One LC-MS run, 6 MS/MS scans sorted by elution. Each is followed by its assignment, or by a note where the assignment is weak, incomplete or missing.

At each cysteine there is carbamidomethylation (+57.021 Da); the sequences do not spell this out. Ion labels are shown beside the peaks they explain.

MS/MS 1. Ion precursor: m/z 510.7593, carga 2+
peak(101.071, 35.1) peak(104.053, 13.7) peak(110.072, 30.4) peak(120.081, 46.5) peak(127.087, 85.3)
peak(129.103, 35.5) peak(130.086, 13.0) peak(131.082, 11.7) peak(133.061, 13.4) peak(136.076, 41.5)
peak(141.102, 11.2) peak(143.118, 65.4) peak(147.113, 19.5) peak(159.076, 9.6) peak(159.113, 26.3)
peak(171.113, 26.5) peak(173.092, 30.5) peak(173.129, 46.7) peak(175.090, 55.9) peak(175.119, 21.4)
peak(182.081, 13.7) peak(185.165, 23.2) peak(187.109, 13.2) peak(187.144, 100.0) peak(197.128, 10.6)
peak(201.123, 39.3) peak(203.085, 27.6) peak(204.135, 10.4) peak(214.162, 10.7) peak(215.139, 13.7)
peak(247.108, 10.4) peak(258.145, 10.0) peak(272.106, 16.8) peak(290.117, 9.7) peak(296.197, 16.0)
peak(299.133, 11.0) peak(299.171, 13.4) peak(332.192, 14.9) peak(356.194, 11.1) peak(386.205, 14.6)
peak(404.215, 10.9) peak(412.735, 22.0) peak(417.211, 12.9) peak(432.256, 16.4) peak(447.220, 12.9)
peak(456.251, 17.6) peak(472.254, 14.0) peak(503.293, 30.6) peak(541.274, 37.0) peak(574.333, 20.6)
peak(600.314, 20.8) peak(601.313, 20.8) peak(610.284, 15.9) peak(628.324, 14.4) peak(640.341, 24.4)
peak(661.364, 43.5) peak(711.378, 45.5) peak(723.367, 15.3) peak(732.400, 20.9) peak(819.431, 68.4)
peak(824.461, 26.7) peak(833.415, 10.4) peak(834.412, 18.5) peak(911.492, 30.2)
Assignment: unknown
Some peaks fit a peptide that may have been co-isolated: AMSASAAGSLR/2 at m/z 511.26, with y(1) 175.12, b(2) 203.09, b(3) 290.12, y(4) 432.26, y(5) 503.29, y(6) 574.33, y(7) 661.36, y(8) 732.40, y(9) 819.43

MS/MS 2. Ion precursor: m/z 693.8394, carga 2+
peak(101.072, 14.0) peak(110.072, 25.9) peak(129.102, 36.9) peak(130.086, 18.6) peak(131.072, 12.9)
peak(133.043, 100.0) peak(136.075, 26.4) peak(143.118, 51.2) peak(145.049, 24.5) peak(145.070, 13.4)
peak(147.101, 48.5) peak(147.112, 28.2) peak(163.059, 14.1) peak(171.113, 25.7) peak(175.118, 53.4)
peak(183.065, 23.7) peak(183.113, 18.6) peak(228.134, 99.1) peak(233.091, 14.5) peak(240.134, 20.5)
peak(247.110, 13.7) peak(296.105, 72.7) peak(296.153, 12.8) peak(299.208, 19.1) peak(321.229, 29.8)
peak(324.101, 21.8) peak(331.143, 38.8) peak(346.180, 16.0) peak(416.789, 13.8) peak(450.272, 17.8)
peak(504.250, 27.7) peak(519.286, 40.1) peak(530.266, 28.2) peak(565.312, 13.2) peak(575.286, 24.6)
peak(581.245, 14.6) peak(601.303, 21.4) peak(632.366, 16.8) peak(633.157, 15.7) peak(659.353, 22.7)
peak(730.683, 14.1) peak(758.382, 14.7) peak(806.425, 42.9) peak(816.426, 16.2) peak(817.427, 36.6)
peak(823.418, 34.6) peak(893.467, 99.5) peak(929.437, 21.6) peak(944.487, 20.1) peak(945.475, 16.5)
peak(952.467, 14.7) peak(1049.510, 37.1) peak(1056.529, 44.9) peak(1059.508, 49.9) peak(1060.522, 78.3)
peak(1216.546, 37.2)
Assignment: unknown

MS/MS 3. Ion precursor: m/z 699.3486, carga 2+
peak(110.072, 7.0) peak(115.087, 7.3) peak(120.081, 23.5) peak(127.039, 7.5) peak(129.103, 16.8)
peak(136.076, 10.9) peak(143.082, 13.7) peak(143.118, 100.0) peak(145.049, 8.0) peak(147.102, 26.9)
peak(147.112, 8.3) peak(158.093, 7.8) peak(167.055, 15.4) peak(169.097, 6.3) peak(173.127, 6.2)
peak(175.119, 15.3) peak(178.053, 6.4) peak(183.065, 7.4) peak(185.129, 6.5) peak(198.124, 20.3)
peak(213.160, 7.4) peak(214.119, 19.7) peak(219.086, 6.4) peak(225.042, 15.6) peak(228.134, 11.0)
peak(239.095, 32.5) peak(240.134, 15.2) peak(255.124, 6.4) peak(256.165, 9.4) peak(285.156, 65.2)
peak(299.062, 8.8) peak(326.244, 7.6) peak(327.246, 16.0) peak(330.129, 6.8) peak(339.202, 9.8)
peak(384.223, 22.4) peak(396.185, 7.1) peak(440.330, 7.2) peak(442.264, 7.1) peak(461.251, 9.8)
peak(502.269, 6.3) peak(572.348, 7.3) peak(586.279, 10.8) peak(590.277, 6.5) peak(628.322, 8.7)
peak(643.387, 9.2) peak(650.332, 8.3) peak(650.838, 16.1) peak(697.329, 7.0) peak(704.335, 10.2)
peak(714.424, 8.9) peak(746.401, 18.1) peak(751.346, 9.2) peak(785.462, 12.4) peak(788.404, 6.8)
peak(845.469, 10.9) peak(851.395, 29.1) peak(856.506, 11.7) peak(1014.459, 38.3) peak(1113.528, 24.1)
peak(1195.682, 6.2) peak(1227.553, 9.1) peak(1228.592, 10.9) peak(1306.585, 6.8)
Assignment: no confident match

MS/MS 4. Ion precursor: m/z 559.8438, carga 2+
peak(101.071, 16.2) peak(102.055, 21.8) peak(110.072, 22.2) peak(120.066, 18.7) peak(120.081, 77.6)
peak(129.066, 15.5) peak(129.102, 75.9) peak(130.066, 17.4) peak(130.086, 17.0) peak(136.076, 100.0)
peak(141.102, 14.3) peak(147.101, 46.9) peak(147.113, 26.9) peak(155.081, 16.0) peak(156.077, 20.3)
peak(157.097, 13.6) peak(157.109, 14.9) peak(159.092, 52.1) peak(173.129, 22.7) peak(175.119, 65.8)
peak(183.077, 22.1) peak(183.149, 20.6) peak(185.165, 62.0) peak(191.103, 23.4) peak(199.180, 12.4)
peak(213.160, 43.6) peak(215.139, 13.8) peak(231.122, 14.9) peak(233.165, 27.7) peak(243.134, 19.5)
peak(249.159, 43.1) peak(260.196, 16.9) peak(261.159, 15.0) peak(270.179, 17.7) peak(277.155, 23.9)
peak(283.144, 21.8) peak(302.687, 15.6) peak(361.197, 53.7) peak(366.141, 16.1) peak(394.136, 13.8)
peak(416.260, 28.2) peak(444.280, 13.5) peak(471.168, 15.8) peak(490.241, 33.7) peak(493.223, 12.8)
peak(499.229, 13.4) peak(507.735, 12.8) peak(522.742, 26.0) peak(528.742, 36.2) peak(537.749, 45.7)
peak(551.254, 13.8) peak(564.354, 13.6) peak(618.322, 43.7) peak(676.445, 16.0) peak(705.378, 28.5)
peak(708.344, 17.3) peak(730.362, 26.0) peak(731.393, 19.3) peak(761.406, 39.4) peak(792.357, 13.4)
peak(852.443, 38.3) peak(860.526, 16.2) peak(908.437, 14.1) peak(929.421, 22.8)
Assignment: no confident match

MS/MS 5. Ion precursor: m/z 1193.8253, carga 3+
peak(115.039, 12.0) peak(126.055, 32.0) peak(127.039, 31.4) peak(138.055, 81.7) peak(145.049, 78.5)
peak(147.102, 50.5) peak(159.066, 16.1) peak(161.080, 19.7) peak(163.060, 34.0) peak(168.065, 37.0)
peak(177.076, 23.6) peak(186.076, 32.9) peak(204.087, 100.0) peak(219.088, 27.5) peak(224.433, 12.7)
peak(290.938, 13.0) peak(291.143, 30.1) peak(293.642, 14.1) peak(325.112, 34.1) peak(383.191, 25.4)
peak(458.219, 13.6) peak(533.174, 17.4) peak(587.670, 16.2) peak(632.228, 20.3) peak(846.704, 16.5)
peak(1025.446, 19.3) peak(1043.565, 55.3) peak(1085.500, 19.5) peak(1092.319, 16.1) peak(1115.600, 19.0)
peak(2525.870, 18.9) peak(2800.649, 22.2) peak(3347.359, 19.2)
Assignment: unknown

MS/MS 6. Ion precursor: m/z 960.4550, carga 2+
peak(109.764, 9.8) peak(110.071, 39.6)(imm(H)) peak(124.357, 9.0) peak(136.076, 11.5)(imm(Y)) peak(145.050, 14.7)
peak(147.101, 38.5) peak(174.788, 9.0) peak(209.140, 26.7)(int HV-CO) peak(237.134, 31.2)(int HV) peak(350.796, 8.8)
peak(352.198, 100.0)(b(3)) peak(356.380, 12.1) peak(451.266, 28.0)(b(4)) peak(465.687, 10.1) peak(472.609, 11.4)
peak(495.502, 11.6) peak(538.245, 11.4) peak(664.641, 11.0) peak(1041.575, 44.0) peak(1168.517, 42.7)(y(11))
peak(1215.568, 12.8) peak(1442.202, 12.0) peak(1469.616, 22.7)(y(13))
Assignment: TLHVWDPASGEYMANTK
ID confidence: 0.60
Runners-up: another sequence or form [0.40]

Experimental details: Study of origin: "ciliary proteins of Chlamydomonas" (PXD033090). Derived from Chlamydomonas reinhardtii. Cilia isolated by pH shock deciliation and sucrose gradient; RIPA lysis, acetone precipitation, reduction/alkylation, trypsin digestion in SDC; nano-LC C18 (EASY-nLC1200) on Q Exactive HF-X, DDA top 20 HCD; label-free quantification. Sample conditions: strain: 21gr (CC-1690, mt+); genotype: wild type; material: cilia. The enzyme used for digestion was trypsin. Note that fragmentation was by HCD.